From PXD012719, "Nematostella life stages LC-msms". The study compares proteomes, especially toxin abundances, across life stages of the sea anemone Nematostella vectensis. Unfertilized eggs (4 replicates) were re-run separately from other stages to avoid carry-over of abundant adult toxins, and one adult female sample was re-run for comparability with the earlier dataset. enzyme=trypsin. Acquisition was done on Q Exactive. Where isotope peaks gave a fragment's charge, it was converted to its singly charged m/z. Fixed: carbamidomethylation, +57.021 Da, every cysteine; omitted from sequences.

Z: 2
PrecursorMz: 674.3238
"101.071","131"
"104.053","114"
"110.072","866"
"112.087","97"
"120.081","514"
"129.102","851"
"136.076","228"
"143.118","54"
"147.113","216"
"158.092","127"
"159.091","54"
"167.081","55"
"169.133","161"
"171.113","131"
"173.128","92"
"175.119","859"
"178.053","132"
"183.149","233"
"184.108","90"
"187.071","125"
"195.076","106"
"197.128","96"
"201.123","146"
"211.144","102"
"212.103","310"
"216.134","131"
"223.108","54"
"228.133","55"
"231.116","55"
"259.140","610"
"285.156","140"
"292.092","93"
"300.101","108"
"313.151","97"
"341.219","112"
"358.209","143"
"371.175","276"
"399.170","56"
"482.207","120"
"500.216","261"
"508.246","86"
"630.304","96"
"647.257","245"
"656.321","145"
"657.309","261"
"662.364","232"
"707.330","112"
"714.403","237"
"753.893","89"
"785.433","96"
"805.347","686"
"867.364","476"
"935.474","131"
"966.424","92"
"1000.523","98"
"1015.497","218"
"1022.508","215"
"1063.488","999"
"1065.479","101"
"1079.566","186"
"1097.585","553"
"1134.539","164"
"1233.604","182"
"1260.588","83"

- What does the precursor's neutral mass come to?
  1346.633 Da, where the mass equals 2 times (m/z − 1.00728).

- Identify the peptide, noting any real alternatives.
  LGNPVCCQMLR - 0.90

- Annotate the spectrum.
  101.071: imm. Q | 104.053: imm. M | 112.087: imm. R-NH3 | 143.118: a2 | 158.092: y1-NH3 | 171.113: b2 | 175.119: y1 | 285.156: b3 | 707.330: y5 | 867.364: y6 | 966.424: y7 | 1063.488: y8

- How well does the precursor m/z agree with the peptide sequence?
  m/z (calc) = 674.3201; error = +5.4 ppm.